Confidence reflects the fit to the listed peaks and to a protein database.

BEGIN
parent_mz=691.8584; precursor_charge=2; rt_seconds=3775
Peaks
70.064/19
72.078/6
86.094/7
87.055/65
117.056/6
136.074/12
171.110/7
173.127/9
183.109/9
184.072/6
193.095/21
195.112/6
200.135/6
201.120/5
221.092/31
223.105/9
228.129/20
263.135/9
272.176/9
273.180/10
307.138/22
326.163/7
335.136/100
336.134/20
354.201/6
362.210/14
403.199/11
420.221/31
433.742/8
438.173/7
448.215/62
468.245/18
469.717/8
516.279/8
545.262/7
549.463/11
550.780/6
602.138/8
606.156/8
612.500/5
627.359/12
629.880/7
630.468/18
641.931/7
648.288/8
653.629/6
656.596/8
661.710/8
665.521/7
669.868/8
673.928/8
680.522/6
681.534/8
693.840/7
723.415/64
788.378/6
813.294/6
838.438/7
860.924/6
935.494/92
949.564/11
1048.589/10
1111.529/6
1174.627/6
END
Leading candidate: GYNLPDPPSGLPR (prob. 99%)
PTMs: none; Theoretical neutral mass: 1381.6990 Da; Precursor error: +2.3 ppm; Bond coverage: 6 of 12; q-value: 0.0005; Protein: Enolase (HFX_2343, I3R720); Location: 325-337; Order not fixed by the main ion series: G1-Y2, P7-L11, P12-R13
Peak annotations: P immonium 70.064; L/I immonium 86.094; N immonium 87.055; Y immonium 136.074; a2 193.095; internal PP 195.112; b2 221.092; y2 272.176; a3 307.138; b3 335.136; y7 2+ 362.210; a4 420.221; b4 448.215; y9 2+ 468.245; y10-NH3 2+ 516.279; b5 545.262; y7 723.415; y8 838.438; y9 935.494; y10 1048.589; b11 1111.529

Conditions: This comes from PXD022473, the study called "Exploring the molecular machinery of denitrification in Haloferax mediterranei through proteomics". Sample: Haloferax mediterranei ATCC 33500. The sample: strain: R-4 (ATCC 33500); material: membrane fraction (detergent micelles); genotype: wild type; treatment: anaerobic with 50 mM nitrate (denitrifying); time: 6 days anaerobic incubation; medium: 20% salt water with 0.5% yeast extract; extract: Triton X-100 solubilised membrane proteins; method: reversed-phase peptide LC, positive ESI QTOF, Auto MS/MS. The proteins were cleaved with trypsin. Fragmentation mode: CID.